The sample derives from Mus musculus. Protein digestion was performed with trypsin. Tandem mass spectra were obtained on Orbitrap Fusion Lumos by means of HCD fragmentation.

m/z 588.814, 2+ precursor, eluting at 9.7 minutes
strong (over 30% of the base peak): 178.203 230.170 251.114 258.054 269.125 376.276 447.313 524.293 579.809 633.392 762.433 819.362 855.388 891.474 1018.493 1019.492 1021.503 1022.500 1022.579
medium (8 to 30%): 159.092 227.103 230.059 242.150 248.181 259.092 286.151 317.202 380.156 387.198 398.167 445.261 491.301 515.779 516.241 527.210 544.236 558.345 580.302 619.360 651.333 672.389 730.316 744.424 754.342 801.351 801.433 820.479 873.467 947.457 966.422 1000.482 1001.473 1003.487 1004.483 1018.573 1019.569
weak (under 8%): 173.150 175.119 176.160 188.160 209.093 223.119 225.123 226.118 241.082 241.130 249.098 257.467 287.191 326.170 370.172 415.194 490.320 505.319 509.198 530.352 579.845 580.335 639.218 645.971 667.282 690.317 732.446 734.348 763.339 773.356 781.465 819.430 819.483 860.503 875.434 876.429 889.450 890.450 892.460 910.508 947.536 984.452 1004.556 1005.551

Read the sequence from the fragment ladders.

Taking the precursor at m/z 588.814 with its charge of 2+, we get a neutral mass of 1175.613 Da.

y series read C-terminus first; origin at water plus a proton (19.018):
y1 376.276: +357.258 = K(+229.16)
y2 447.313: +71.037 = A
y3 633.392: +186.079 = W
y4 762.433: +129.041 = E
y5 891.474: +129.041 = E
The gap from the last y ion to the whole peptide (MH+) is 285.15, which corresponds to a gap that may be E + R, or V + W (this step gives no order)

b series read N-terminus first; origin at a proton (1.007):
b2 286.151: +285.144 = a gap that may be E + R, or V + W (this step gives no order)
b3 415.194: +129.043 = E
b4 544.236: +129.042 = E
b5 730.316: +186.080 = W
b6 801.351: +71.035 = A
Between the last b ion and the whole peptide (MH+ - H2O): 357.26 = K(+229.16)

Reading, N- to C-terminus: {285.144}EEWAK(+229.16) (unresolved stretches are given as masses).

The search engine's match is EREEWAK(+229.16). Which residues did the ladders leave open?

ER weighs 285.144, for the gap of 285.144.
The whole peptide comes to 1175.614 Da, against 1175.613 measured.

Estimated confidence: 99%
Peak annotations: y1+ = 376.276, tag ion = 230.170, y2+ = 447.313, y3+ = 633.392, y6++ = 524.293, precursor-H2O++ = 579.809, b2-NH3+ = 269.125, y5+ = 891.474, y4+ = 762.433, y6-NH3++ = 515.779, b4+ = 544.236, b6+ = 801.351, a4+ = 516.241, b2+ = 286.151, precursor-NH3++ = 580.302, W immonium = 159.092, b3-NH3+ = 398.167, y5-H2O+ = 873.467, a3+ = 387.198, b4-NH3+ = 527.210, b5+ = 730.316, y4-H2O+ = 744.424, b3+ = 415.194, a6+ = 773.356